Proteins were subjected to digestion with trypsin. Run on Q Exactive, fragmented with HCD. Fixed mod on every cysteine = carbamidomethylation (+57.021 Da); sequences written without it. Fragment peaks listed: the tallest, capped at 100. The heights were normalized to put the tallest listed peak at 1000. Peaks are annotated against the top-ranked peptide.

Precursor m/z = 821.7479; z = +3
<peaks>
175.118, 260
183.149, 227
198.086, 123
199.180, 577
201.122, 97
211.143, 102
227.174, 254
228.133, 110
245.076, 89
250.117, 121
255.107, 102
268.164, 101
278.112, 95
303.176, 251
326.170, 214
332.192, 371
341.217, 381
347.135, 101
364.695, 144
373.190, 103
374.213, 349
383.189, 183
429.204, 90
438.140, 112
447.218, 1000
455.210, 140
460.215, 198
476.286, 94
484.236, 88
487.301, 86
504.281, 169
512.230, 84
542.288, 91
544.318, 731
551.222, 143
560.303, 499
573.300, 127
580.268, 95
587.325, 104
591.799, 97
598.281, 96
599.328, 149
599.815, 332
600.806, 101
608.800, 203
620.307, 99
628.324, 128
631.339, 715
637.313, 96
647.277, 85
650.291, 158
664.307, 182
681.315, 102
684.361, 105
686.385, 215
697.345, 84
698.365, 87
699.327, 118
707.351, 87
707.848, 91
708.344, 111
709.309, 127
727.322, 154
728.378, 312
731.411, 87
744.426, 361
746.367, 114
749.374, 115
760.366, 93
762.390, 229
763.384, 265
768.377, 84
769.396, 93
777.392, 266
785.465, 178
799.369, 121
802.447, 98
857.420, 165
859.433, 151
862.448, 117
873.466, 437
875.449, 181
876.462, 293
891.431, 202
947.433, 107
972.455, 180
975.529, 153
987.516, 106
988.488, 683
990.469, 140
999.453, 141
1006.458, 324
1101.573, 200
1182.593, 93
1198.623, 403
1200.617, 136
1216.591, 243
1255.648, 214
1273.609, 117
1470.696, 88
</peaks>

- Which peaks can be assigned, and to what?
  175.118 (y1), 303.176 (y3), 374.213 (y4), 487.301 (y5), 544.318 (y6), 762.390 (y7), 891.431 (y8), 1006.458 (y9), 1216.591 (y11), 608.800 (y11^2), 1273.609 (y12), 637.313 (y12^2), 708.344 (y20^3), 227.174 (b2), 341.217 (b3), 504.281 (b4), 664.307 (b5), 777.392 (b6), 876.462 (b7), 975.529 (b8), 1470.696 (y15-18), 647.277 (b5-17), 760.366 (b6-17), 859.433 (b7-17), 199.180 (a2), 476.286 (a4), 268.164 (int(GPL)), 326.170 (int(PLD)), 373.190 (int(CLV)), 383.189 (int(GPLD)), 438.140 (int(NYC)), 455.210 (int(PLDE)), 460.215 (int(W(diox)GIA)), 551.222 (int(INYC))

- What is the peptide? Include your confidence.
  LINYCLVVGGTGPLDEW(diox)GIAGAR, 0.90